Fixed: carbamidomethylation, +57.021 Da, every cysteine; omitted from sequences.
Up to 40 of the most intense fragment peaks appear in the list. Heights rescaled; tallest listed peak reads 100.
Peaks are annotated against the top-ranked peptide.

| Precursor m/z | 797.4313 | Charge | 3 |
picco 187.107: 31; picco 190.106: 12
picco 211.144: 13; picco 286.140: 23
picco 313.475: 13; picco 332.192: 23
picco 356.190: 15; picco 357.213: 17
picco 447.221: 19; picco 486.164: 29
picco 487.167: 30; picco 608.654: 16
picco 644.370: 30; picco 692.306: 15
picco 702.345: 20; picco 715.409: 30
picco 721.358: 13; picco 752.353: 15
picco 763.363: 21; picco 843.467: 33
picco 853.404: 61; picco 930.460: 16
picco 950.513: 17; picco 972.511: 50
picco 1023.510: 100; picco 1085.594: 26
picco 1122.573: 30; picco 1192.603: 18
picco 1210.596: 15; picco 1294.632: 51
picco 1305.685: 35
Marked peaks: 644.370: y5 | 715.409: y6 +A | 843.467: y7 +Q | 972.511: y8 +E | 1085.594: y9 +L | 950.513: b8 | 1192.603: b10 +NQ | 1305.685: b11 +L | 356.190: LQN internal
Matches:
  (-17.03)-QLAEQRLQNQLLEQAVELQR, 0.90
Modified residues: cyclisation to pyroglutamate on the N-terminus | Chemical formula: C102H172N32O34 | Calculated mass: 2389.2714 Da | Precursor error: +0.3 ppm | Bond coverage: 7 of 19 | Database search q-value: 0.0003 | From protein: MICOS complex subunit MIC60 (CTHT_0073820, G0SHY5) | Location: 440-459 | Taxon: Chaetomium thermophilum | Neutral mass: 2389.272 Da
Probably co-isolated: SVLGDVGITEVFSDR (2+, m/z 797.41): 187.107: b2 | 357.213: b4 | 752.353: y6 | 853.404: y7 | 1023.510: y9 | 1122.573: y10 | 1294.632: y12

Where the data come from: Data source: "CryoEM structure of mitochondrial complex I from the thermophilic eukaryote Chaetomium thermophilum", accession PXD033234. The sample analysed here came from Thermochaetoides thermophila. Experimental condition: material: purified mitochondrial complex I. Protein digestion was performed with trypsin. Setup: Orbitrap Fusion Lumos, HCD.